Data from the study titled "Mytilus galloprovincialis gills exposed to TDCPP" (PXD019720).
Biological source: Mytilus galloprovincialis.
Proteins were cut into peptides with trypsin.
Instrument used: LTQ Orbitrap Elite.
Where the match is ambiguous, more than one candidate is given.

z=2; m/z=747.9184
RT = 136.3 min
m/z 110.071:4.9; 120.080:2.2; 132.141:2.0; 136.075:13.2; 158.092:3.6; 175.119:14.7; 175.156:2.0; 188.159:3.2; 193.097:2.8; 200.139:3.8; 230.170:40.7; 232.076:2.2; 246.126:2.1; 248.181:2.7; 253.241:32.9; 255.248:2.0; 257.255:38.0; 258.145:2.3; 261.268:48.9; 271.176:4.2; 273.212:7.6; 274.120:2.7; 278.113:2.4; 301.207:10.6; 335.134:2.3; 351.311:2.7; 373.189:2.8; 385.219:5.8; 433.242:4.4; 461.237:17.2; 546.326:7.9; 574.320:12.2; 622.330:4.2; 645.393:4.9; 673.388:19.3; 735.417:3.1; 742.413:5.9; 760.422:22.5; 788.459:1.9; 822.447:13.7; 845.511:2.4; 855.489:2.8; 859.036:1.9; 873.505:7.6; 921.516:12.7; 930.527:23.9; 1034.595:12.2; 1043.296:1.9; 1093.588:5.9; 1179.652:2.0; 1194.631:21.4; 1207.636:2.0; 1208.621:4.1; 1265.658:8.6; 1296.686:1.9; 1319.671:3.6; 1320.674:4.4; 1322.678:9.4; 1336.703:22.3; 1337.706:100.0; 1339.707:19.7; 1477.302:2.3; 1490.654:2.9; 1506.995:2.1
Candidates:
#1 (tmt)-AC(cam)LVSLGYNIR | confident, 99%
Modifications: a TMT 6/10/11-plex tag on the N-terminus and carbamidomethylation on C2
Chemical formula: C63[13C]4H112N17[15N]O18S
Neutral mass: 1493.822 Da
Order not fixed by the main ion series: none
What each peak is: {"136.08": "imm(Y)", "158.09": "y(1)-NH3", "175.12": "y(1)", "230.17": "cleaved tag", "258.15": "SLG internal", "271.18": "y(2)-NH3", "273.21": "a(1)", "301.21": "b(1)", "335.13": "GYN internal", "373.19": "C(cam)LV internal", "385.22": "y(3)-NH3", "433.24": "a(2)", "461.24": "b(2)", "546.33": "a(3)", "574.32": "b(3)", "622.33": "y(5)", "645.39": "a(4)", "673.39": "b(4)", "735.42": "y(6)", "742.41": "b(5)-H2O", "760.42": "b(5)", "822.45": "y(7)", "845.51": "a(6)", "855.49": "b(6)-H2O", "873.51": "b(6)", "921.52": "y(8)", "930.53": "b(7)", "1034.60": "y(9)", "1093.59": "b(8)", "1194.63": "y(10)", "1207.64": "b(9)"}